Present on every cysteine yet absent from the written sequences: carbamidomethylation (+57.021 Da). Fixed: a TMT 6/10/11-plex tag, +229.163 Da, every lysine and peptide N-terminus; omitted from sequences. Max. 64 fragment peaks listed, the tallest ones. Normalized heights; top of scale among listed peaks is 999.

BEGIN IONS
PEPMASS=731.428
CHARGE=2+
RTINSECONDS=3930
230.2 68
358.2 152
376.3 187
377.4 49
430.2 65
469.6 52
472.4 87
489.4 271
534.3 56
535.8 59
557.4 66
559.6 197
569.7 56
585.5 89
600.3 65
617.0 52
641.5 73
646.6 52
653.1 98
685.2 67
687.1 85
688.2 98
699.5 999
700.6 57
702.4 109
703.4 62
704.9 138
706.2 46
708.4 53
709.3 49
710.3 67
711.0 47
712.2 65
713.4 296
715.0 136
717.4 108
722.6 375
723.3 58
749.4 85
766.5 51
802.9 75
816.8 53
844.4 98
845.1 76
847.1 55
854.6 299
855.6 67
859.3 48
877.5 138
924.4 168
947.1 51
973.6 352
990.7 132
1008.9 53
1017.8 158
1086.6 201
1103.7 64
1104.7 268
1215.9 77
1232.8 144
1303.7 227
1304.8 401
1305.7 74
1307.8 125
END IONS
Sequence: QNLQMEIK
Match confidence: almost certain, 99%
Competing matches: none
PTMs: only the fixed ones
Theoretical neutral mass: 1460.8427 Da
Matched intensity: 34%
Cleavages seen: 7 of 7
Protein match: Centromere protein H (CENPH, Q9H3R5)
Location: 200-207
Protein's organism: Homo sapiens
Observed mass: 1460.841 Da
Order taken from the database: none
Peaks accounted for: y1 at 376.3 | y2 at 489.4 | y4 at 749.4 | y5 at 877.5 | y6 at 990.7 | y7 at 1104.7 | b1 at 358.2 | b3 at 585.5 | b4 at 713.4 | b5 at 844.4 | b6 at 973.6 | b7 at 1086.6 | a3 at 557.4 | y2-NH3 or b2 at 472.4 | prec-H2O(2+) at 722.6 | y1 isotope at 377.4

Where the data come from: Organism: Homo sapiens. Sample conditions: fraction: 5. For digestion, trypsin was used. Tandem mass spectra were obtained on Orbitrap Fusion Lumos by means of CID fragmentation. Expect fragment mass errors of up to 0.5 m/z.